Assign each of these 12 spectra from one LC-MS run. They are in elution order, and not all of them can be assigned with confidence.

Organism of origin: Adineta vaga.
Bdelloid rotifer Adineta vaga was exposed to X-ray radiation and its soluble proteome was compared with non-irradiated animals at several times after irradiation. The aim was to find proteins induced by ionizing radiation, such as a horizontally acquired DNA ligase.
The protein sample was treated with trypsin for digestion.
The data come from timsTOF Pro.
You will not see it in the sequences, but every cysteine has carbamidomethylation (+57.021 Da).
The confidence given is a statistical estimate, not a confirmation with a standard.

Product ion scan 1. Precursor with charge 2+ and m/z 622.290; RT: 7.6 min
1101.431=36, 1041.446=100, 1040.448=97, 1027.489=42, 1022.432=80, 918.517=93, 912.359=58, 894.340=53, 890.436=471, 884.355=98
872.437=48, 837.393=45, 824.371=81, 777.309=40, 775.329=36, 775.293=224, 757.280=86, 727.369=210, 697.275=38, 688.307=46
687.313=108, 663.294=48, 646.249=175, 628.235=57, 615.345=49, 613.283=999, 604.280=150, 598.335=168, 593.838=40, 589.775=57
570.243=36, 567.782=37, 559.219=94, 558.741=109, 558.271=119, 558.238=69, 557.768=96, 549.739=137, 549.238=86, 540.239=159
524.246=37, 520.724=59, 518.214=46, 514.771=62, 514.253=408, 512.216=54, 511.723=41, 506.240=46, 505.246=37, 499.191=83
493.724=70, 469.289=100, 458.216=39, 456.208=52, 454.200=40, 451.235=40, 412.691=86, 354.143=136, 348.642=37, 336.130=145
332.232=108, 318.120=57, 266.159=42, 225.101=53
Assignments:
SH internal	225.101
y3	332.232
b3-H2O	336.130
b3	354.143
y4	469.289
b4-H2O	499.191
y8-H2O++	505.246
b8-H2O++	511.723
b8-NH3++	512.216
y8++	514.253
b8++	520.724
EEHK internal	524.246
b9-H2O++	540.239
b9++	549.238
y9++	557.768
y9++ M+1	558.271
HYEE internal	559.219
y5	598.335
p-H2O++	613.283
b5-H2O	628.235
b5	646.249
y6	727.369
b6-H2O	757.280
b6	775.293
y7-H2O	872.437
a7	884.355
y7	890.436
b7-H2O	894.340
b7	912.359
b8-H2O	1022.432
y8	1027.489
b8	1040.448
b8 M+1	1041.446
Proposed sequence: ESHYEEHKGK (confidence 0.99)
Formula: C53H78N16O19; Bonds covered: 9 of 9

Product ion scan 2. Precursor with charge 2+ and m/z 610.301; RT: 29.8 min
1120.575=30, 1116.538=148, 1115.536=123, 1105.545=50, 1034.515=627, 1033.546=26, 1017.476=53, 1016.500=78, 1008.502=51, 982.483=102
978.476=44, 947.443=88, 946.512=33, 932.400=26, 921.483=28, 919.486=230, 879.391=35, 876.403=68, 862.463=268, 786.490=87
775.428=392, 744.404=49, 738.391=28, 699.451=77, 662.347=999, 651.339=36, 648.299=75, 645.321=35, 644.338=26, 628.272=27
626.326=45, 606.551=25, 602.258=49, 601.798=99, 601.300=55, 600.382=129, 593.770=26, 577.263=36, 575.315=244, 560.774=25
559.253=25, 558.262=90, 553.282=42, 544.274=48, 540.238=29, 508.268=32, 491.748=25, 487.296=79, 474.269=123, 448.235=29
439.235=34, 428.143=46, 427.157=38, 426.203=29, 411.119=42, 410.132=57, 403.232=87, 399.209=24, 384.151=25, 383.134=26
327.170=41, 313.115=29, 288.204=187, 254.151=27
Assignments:
y2	288.204
y3	403.232
b5-H2O	427.157
b5-NH3	428.143
y4	474.269
b6-H2O	540.238
y11-H2O++	544.274
y11++	553.282
b6	558.262
y5	575.315
p-H2O++	601.300
p-NH3++	601.798
y6-H2O	644.338
y6-NH3	645.321
y6	662.347
y7	775.428
y8	862.463
y9	919.486
b10	932.400
y10-H2O	1016.500
y10-NH3	1017.476
y10	1034.515
y11	1105.545
Proposed sequence: NAN(deam)GSISTADLR (confidence 0.99)
Formula: C48H82N16O21; Bonds covered: 10 of 11

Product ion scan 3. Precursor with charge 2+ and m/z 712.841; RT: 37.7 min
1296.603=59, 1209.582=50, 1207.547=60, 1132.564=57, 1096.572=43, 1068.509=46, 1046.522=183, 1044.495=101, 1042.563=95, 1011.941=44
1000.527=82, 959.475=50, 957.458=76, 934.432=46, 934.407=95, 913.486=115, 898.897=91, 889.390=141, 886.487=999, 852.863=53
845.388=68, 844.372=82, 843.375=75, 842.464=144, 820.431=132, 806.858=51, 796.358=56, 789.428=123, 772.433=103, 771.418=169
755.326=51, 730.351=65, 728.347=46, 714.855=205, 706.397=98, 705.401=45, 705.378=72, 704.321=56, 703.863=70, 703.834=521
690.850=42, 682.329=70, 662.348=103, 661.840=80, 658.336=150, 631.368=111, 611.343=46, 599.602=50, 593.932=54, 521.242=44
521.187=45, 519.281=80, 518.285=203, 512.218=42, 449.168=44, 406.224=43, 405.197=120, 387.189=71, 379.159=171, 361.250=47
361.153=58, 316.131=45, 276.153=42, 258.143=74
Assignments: -
Proposed sequence: no confident match

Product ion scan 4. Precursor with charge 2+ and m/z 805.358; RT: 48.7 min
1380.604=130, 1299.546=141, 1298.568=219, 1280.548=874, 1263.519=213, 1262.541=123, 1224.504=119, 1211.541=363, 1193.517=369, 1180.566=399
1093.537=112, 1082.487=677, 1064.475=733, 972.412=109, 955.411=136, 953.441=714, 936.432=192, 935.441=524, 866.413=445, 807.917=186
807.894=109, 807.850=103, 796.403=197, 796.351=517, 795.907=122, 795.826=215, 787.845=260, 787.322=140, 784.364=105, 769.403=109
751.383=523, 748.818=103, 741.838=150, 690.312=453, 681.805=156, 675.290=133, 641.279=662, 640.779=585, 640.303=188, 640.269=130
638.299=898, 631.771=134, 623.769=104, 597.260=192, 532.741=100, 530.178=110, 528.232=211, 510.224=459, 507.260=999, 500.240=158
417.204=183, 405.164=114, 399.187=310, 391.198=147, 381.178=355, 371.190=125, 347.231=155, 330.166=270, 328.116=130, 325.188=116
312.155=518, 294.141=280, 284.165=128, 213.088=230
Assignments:
b2-H2O	213.088
b3-H2O	312.155
S(-h2o)EE internal	328.116
b3	330.166
y3	347.231
a4	371.190
b4-H2O	381.178
b4	399.187
IMC internal	405.164
y4	507.260
b5-H2O	510.224
b5	528.232
y9-H2O++	532.741
y10-H2O++	597.260
y11-H2O++	631.771
y5	638.299
y11++	640.779
y11++ M+1	641.279
y12-NH3++	681.805
y12++	690.312
y6	751.383
p-H2O++	796.351
y7	866.413
y8-H2O	935.441
y8	953.441
b9	972.412
y9-H2O	1064.475
y9	1082.487
y10-H2O	1193.517
y10	1211.541
y11-H2O	1262.541
y11-NH3	1263.519
y11	1280.548
Proposed sequence: ETVS(-h2o)EESDIMCLSK (confidence 0.40); alternatively ETVSE(-h2o)ESDIMCLSK (confidence 0.25); alternatively ETVSEES(-h2o)DIMCLSK (confidence 0.10); alternatively ETVSEE(-h2o)SDIMCLSK (confidence 0.10)
The fragments leave the site open.

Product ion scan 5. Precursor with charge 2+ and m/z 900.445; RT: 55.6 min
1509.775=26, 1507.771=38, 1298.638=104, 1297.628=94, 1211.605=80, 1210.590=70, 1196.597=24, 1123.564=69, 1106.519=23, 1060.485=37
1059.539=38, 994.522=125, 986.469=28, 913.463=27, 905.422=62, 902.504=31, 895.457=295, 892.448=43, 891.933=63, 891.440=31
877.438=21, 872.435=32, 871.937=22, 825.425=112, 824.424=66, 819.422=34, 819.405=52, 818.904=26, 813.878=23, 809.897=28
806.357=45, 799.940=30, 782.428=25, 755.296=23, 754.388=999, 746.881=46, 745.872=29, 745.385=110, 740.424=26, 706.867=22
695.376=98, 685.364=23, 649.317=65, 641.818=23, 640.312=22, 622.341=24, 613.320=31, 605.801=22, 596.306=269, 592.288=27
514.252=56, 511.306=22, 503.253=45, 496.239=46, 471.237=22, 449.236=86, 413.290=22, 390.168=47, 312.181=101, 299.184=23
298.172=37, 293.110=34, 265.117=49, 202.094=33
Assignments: -
Proposed sequence: no reliable match

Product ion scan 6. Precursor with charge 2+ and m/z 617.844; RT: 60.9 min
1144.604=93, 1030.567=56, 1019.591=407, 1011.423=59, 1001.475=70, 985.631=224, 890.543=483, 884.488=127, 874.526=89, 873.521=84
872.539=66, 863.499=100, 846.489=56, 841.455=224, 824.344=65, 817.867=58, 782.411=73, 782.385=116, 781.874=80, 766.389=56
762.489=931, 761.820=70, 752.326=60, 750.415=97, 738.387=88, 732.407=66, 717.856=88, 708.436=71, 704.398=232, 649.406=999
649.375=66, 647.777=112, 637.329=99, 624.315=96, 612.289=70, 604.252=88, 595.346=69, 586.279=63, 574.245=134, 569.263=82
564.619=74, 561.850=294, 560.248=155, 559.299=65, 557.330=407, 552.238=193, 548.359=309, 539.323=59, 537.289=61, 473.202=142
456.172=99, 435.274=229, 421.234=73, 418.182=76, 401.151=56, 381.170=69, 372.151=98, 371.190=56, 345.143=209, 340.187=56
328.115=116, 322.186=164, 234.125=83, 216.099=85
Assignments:
b2	216.099
b3-NH3	328.115
b3	345.143
NEQ internal	372.151
y3	435.274
b4-NH3	456.172
b4	473.202
y4	548.359
b5-NH3	569.263
b5	586.279
y5	649.406
y6	762.489
b7-H2O	782.411
y7-H2O	872.539
y7-NH3	873.521
y7-NH3 M+1	874.526
y7	890.543
y8	1019.591
Proposed sequence: TNEQLTLVFR(me) (confidence 0.65)

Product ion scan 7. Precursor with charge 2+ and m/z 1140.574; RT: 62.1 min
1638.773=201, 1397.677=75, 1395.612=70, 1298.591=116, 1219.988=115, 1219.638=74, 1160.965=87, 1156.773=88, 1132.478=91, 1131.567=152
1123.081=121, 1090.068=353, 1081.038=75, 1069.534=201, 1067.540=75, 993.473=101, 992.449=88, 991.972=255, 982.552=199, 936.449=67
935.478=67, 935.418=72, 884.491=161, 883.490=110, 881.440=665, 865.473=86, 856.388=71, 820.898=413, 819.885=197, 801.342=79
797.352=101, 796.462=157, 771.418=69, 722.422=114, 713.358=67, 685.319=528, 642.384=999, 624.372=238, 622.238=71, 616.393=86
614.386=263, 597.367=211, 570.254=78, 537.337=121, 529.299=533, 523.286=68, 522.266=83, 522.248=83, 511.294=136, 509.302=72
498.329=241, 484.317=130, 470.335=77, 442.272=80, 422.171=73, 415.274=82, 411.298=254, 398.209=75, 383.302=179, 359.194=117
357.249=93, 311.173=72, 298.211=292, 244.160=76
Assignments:
b3	298.211
y3	359.194
a4	383.302
b4	411.298
a5	470.335
b5	498.329
y4	522.248
b6-H2O	537.337
PGSVND internal	570.254
a7	614.386
b7-H2O	624.372
b7	642.384
y5	685.319
b9	796.462
b10-H2O	865.473
b10	883.490
b10 M+1	884.491
b11	982.552
p-NH3++	1131.567
Proposed sequence: AIIISGSPGSVNDTNPAYYDPK picked at isotope +1 (confidence 0.90)
Formula: C101H155N25O35; Bonds covered: 10 of 21

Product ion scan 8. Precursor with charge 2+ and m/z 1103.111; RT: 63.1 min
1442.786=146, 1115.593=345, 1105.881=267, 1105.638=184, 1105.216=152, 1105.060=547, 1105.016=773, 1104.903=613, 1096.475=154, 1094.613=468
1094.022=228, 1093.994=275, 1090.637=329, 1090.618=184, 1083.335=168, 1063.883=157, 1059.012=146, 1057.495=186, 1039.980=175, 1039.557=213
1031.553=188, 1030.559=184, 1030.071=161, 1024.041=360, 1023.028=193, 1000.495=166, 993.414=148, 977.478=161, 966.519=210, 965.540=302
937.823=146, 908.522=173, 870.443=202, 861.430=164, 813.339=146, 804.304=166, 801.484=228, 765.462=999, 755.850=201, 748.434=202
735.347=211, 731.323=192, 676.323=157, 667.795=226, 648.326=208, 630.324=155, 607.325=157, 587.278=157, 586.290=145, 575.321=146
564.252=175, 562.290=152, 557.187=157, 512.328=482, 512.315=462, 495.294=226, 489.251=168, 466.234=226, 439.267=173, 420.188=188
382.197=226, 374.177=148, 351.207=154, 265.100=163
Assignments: -
Proposed sequence: no reliable match

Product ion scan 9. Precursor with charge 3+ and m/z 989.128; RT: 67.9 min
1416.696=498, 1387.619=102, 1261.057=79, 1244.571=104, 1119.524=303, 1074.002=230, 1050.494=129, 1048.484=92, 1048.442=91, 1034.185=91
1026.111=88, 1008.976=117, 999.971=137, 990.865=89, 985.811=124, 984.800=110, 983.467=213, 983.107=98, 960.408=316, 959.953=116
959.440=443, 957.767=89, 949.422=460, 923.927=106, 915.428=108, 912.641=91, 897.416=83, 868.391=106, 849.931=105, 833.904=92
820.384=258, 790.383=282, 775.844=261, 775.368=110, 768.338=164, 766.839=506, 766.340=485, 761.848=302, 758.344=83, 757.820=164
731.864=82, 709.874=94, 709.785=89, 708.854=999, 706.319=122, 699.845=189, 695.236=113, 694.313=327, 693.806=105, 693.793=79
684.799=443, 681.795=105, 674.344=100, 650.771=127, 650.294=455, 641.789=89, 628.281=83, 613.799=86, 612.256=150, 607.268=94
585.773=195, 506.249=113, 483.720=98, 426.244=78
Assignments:
y5	607.268
b6	628.281
b12-NH3++	641.789
b12++	650.294
b13-H2O++	684.799
b13++	693.806
y13-H2O++	699.845
y13++	708.854
b14-H2O++	766.340
b14-NH3++	766.839
y14++	790.383
y7	820.384
y15++	833.904
b17-NH3++	915.428
b17++	923.927
y8	949.422
b18++	959.440
b9	960.408
p-H2O+++	983.107
p-NH3+++	983.467
b19-H2O++	999.971
b19++	1008.976
y9	1048.484
y10	1119.524
b23++	1244.571
b26-NH3++	1387.619
y13	1416.696
Proposed sequence: NTGAHFATCPVE(me)SYPSIAVENVEDSTR (confidence 0.35)

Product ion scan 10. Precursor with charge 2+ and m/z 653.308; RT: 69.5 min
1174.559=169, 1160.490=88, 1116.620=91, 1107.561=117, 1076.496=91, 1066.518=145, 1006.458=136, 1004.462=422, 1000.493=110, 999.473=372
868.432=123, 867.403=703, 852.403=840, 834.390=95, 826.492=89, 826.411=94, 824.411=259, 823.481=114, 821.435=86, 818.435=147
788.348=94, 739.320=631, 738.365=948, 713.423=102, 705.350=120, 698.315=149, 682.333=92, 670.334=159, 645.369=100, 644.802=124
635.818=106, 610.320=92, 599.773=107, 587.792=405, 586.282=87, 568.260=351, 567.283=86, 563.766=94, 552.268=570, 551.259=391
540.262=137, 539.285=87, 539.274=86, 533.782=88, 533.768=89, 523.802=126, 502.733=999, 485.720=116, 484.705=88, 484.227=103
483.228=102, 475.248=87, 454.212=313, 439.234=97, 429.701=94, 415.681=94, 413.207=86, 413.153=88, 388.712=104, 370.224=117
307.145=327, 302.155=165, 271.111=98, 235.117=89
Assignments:
b3	302.155
y2	307.145
y3	454.212
y8++	502.733
a5	540.262
y9++	552.268
b5	568.260
y10++	587.792
p-NH3++	644.802
y6	738.365
b7	739.320
a8	824.411
b8-H2O	834.390
b8	852.403
y7	867.403
b9	999.473
y8	1004.462
y10	1174.559
Proposed sequence: MAVHEGNIFCK (confidence 0.99)
Formula: C56H88N16O16S2; Bonds covered: 8 of 10

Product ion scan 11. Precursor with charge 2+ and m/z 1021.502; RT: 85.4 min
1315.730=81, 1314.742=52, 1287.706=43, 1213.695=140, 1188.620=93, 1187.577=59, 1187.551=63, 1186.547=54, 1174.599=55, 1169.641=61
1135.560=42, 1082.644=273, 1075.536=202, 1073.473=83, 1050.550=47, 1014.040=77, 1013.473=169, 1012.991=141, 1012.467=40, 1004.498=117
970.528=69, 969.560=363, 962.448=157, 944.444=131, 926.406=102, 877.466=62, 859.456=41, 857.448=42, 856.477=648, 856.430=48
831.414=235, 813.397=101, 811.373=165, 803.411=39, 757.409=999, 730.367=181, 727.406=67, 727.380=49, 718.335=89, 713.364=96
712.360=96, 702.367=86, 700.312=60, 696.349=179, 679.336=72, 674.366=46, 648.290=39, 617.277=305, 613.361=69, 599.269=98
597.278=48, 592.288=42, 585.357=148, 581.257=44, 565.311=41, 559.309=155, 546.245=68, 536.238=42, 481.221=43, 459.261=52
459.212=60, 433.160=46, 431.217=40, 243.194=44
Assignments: -
Proposed sequence: unassigned

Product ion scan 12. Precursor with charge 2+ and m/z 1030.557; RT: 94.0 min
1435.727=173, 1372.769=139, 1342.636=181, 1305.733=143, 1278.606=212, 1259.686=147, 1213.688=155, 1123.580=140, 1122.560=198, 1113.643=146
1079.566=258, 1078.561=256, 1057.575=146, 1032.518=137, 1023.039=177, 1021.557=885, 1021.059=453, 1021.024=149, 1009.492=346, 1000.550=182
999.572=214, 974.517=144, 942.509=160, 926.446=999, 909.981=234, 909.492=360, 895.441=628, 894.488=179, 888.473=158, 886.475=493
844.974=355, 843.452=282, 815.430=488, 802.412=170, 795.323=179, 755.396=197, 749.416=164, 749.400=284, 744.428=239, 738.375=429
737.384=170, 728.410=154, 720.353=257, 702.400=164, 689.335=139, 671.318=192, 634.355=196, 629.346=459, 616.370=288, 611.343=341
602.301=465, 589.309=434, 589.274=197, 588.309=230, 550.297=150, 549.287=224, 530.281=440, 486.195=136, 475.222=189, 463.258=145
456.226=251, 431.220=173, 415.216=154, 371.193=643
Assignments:
y4	475.222
y5	588.309
y5 M+1	589.309
y7	815.430
y8	886.475
y9	999.572
p-H2O++	1021.024
y11	1213.688
Proposed sequence: LEVGTQSMTLLANILQGDR picked at isotope +1 (confidence 0.65)